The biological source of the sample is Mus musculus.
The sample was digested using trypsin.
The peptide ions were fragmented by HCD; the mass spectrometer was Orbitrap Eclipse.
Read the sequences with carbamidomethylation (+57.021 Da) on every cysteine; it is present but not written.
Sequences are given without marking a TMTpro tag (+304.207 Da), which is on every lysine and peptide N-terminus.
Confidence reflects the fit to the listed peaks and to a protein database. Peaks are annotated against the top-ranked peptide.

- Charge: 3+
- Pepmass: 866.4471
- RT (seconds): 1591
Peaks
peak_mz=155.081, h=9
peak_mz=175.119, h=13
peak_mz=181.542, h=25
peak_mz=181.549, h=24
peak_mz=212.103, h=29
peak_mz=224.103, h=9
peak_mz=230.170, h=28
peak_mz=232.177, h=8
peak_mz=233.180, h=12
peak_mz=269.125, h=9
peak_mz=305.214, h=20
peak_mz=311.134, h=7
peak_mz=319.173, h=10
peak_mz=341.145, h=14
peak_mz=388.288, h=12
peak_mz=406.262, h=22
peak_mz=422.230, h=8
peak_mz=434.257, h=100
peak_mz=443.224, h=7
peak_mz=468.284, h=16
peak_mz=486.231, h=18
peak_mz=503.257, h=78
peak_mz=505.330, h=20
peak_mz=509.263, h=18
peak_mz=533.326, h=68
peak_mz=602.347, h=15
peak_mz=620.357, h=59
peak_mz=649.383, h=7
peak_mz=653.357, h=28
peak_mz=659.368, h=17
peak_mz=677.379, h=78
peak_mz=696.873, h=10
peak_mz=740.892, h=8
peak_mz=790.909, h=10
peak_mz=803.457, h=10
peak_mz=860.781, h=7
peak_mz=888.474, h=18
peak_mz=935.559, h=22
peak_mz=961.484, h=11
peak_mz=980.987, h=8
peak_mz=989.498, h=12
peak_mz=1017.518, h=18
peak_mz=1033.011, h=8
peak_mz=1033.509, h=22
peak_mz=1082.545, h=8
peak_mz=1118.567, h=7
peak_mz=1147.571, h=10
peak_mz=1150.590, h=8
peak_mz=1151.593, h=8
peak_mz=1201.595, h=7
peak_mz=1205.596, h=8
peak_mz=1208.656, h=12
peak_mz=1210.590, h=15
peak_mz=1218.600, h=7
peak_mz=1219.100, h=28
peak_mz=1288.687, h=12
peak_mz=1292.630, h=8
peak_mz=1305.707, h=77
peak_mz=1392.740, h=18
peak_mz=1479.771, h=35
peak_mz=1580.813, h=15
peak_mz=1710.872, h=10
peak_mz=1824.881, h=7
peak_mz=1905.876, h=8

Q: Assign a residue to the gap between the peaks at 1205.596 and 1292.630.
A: The observed gap, 87.034, agrees with the residue mass of serine (S), 87.032.

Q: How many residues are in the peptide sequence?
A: Its length is 20 residues.

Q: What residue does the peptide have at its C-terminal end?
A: R (arginine).

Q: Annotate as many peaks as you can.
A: 175.12 (y1), 319.17 (y3), 503.26 (y5), 935.56 (y6), 468.28 (y6^2+), 1208.66 (y9), 1305.71 (y10), 653.36 (y10^2+), 1392.74 (y11), 696.87 (y11^2+), 1479.77 (y12), 1580.81 (y13), 790.91 (y13^2+), 989.50 (y17^2+), 1033.01 (y18^2+), 1082.55 (y19^2+), 434.26 (b1), 533.33 (b2), 620.36 (b3), 677.38 (b4), 888.47 (b6), 1017.52 (b7), 1118.57 (b8), 1205.60 (b9), 1292.63 (b10), 486.23 (y5-NH3), 1288.69 (y10-NH3), 980.99 (y17-NH3^2+), 602.35 (b3-H2O), 659.37 (b4-H2O), 406.26 (a1), 505.33 (a2), 649.38 (a4), 155.08 (internal-GP), 212.10 (internal-PN), 269.13 (internal-GPN), 341.15 (internal-PNE), 803.46 (internal-PGSEK), 305.21 (cleaved tag)

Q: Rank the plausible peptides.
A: EVSGPNETSSPGSEKPSGSR
Reliability: 99%

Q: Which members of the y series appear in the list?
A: y1, y3, y5, y6, y9, y10, y11, y12, y13, y17, y18 and y19.

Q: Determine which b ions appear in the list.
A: b1, b2, b3, b4, b6, b7, b8, b9 and b10.